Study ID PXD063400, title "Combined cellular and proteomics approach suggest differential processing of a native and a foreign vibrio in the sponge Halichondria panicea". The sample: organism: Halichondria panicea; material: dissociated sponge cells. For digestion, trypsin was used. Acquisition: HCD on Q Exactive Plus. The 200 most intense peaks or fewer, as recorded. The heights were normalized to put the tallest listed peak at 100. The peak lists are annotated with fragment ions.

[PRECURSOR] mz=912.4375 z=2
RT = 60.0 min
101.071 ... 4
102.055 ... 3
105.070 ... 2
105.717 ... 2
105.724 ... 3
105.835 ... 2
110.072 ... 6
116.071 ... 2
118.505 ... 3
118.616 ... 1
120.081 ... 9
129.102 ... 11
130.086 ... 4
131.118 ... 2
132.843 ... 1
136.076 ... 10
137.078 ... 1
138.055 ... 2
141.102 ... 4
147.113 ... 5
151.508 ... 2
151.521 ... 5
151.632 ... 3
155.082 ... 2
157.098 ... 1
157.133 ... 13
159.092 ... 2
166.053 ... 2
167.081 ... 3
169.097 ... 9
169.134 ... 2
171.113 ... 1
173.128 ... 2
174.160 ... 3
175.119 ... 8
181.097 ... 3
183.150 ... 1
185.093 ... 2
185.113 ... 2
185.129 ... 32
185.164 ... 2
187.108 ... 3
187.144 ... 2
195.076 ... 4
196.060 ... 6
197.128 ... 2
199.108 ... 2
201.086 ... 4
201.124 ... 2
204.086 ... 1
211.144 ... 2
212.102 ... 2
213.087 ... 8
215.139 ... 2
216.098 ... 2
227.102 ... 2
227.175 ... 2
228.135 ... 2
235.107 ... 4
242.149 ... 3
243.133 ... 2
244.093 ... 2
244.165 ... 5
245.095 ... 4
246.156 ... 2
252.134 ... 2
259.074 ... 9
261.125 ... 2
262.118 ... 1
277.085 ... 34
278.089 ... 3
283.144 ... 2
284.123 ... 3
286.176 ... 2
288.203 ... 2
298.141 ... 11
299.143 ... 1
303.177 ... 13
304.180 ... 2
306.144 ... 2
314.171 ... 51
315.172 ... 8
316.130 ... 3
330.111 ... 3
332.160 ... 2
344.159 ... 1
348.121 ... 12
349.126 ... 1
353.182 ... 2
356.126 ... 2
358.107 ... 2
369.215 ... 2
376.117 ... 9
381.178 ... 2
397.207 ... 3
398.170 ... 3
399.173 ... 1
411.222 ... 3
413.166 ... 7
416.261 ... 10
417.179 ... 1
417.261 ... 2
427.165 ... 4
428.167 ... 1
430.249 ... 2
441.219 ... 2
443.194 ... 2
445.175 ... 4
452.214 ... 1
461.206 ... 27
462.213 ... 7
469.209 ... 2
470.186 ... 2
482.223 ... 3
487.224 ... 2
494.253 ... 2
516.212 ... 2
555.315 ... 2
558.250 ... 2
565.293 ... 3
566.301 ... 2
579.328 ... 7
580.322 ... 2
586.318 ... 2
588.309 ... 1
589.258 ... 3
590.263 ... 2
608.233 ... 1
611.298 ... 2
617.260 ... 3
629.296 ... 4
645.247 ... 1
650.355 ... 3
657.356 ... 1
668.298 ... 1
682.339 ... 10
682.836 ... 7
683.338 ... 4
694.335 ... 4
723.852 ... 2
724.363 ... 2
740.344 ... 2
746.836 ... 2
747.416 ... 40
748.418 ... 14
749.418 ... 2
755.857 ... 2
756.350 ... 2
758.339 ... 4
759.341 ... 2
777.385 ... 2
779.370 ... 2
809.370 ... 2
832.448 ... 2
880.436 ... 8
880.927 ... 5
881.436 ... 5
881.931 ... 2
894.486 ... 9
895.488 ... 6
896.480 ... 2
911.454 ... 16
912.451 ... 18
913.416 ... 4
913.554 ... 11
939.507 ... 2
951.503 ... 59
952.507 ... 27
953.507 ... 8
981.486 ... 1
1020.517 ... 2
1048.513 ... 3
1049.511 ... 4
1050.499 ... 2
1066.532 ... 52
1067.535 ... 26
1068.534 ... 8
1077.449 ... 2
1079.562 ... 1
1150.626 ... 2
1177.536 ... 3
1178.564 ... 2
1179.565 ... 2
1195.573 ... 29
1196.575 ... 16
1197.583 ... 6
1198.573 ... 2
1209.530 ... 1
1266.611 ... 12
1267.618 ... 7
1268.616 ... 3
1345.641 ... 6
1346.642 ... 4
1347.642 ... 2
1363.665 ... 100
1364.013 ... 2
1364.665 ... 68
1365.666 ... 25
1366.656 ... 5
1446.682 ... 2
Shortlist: unassigned
Observed mass: 1822.860 Da